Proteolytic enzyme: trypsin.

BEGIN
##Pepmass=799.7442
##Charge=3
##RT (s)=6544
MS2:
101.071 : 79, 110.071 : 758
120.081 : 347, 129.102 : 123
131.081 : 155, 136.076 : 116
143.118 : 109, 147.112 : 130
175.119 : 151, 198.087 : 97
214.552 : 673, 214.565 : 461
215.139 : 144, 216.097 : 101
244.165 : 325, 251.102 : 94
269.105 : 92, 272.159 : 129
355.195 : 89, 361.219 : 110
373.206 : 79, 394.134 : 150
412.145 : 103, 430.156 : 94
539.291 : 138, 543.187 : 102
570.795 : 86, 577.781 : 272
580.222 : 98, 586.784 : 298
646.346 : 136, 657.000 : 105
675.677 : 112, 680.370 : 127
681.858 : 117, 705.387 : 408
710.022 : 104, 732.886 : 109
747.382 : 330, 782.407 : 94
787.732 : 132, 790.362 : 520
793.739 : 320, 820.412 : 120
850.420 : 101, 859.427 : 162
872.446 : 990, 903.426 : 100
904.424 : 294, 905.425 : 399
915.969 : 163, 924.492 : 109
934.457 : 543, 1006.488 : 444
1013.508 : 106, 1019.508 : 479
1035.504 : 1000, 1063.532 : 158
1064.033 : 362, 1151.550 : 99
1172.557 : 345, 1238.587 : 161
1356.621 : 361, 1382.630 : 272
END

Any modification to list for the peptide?
No reportable modification.

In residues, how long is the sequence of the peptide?
A total of 23 residues.

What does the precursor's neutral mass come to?
2396.211 Da, which is the difference m/z − 1.00728 multiplied by 3.

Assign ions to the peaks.
y(1)	175.12
y(7)	705.39
y(8)	820.41
y(9)	934.46
y(10)	1035.50
y(11)	1172.56
y(11)++	586.78
y(16)++	859.43
y(17)++	915.97
y(20)++	1063.53
b(3)	272.16
b(4)	373.21
b(7)	680.37
b(9)	924.49
b(13)++	681.86
y(11)-H2O++	577.78
y(16)-H2O++	850.42
b(4)-H2O	355.20
a(2)	131.08
a(3)	244.17
prec-H2O+++	793.74
H immonium	110.07
y(20)++ M+1	1064.03

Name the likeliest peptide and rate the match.
* SALTGHLMLSTLHTNDATSAISR - secure

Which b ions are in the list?
b3, b4, b7, b9 and b13.

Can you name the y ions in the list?
y1, y7, y8, y9, y10, y11, y16, y17 and y20.

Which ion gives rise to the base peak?
Ion y(10) is the peak at m/z 1035.504: the last 10 residues (TNDATSAISR), charge 1+.